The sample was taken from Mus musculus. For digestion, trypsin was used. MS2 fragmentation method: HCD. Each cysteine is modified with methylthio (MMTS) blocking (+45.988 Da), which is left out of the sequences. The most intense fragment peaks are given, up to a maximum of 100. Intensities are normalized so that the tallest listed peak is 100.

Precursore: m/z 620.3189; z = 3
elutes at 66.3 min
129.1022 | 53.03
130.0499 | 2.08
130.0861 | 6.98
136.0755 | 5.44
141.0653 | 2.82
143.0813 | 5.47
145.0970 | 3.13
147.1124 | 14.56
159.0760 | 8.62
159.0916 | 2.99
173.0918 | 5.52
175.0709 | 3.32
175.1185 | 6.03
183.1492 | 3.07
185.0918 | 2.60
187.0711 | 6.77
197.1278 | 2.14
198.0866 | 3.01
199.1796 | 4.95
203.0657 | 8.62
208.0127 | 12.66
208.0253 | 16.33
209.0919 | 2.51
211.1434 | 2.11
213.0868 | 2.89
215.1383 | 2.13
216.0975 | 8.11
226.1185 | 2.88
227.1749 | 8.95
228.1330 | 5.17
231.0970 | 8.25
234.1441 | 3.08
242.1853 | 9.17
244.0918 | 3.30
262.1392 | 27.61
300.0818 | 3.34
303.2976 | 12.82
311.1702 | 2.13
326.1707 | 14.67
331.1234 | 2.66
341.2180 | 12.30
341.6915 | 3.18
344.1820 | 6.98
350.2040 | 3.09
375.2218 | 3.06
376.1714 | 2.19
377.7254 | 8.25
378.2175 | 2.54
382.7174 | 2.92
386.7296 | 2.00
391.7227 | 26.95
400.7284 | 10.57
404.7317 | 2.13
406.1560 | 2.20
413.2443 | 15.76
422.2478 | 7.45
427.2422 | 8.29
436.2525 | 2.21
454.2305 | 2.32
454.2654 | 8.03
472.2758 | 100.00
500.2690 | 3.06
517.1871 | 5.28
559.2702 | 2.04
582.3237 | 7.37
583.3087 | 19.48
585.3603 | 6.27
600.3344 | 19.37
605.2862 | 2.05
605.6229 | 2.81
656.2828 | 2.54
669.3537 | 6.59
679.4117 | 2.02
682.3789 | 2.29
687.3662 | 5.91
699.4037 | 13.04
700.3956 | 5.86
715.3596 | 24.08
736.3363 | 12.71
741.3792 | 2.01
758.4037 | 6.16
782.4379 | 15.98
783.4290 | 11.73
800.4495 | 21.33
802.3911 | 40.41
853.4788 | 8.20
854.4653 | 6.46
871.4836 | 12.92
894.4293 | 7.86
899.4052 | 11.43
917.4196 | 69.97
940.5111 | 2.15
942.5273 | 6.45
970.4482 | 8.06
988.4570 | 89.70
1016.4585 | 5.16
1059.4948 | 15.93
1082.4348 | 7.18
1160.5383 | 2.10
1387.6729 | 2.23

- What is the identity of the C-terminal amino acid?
  Lysine (K)

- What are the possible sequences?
    IKTELNTAADSDQPLDK 0.99

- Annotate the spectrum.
  m/z 147.11: y(1)
m/z 262.14: y(2)
m/z 375.22: y(3)
m/z 600.33: y(5)
m/z 715.36: y(6)
m/z 802.39: y(7)
m/z 917.42: y(8)
m/z 988.46: y(9)
m/z 1059.49: y(10)
m/z 1160.54: y(11)
m/z 242.19: b(2)
m/z 472.28: b(4)
m/z 585.36: b(5)
m/z 699.40: b(6)
m/z 350.20: b(6)++
m/z 800.45: b(7)
m/z 400.73: b(7)++
m/z 871.48: b(8)
m/z 436.25: b(8)++
m/z 942.53: b(9)
m/z 1387.67: b(13)
m/z 129.10: y(1)-H2O
m/z 130.09: y(1)-NH3
m/z 582.32: y(5)-H2O
m/z 583.31: y(5)-NH3
m/z 899.41: y(8)-H2O
m/z 970.45: y(9)-H2O
m/z 454.27: b(4)-H2O
m/z 682.38: b(6)-NH3
m/z 341.69: b(6)-NH3++
m/z 782.44: b(7)-H2O
m/z 783.43: b(7)-NH3
m/z 391.72: b(7)-H2O++
m/z 853.48: b(8)-H2O
m/z 854.47: b(8)-NH3
m/z 427.24: b(8)-H2O++
m/z 143.08: internal-AA
m/z 145.10: internal-TA-CO
m/z 159.08: internal-AD-CO
m/z 173.09: internal-TA
m/z 175.07: internal-DS-CO
m/z 183.15: internal-PL-CO
m/z 187.07: internal-AD
m/z 198.09: internal-NT-H2O
m/z 203.07: internal-DS
m/z 211.14: internal-PL
m/z 213.09: internal-TE-H2O
m/z 216.10: internal-NT
m/z 226.12: internal-QP
m/z 228.13: internal-LN
m/z 231.10: internal-TE
m/z 244.09: internal-DQ
m/z 326.17: internal-PLD
m/z 331.12: internal-SDQ
m/z 344.18: internal-TEL
m/z 454.23: internal-DQPL

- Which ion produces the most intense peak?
  That's b(4) at m/z 472.2758, in other words the first 4 residues (IKTE), charge 1+.

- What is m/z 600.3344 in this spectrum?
  At m/z 600.3344 the ion is y(5), which denotes the last 5 residues (QPLDK), charge 1+.

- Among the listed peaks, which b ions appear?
  b2, b4, b5, b6, b7, b8, b9 and b13.

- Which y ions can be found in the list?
  y1, y2, y3, y5, y6, y7, y8, y9, y10 and y11.